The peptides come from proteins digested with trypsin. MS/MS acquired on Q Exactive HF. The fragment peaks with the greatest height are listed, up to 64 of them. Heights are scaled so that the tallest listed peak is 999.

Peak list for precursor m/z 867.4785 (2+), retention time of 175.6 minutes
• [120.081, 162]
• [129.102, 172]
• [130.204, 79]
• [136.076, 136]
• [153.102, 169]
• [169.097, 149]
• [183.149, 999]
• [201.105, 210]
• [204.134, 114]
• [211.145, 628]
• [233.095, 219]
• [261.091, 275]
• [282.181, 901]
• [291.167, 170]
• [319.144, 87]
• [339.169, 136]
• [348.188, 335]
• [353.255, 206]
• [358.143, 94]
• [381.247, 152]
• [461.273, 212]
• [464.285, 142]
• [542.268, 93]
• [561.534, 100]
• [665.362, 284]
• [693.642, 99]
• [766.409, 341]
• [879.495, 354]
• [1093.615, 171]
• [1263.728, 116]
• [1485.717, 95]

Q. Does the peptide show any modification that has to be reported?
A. No, there is none to report.

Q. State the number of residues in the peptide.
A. A total of 17 residues.

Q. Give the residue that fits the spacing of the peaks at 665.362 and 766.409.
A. The separation is 101.047, consistent with threonine (T) at residue mass 101.048.

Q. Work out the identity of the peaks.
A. F immonium 120.081; y1-H2O 129.102; y2 204.134; a2 233.095; b2 261.091; internal PIA 282.181; y3 291.167; y4 348.188; b3 358.143; internal PIAV 381.247; y5 461.273; b5 542.268; y7 665.362; y8 766.409; y9 879.495; y13 1263.728

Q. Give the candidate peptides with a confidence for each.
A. MEPIAVTILTGFLGSGK 99%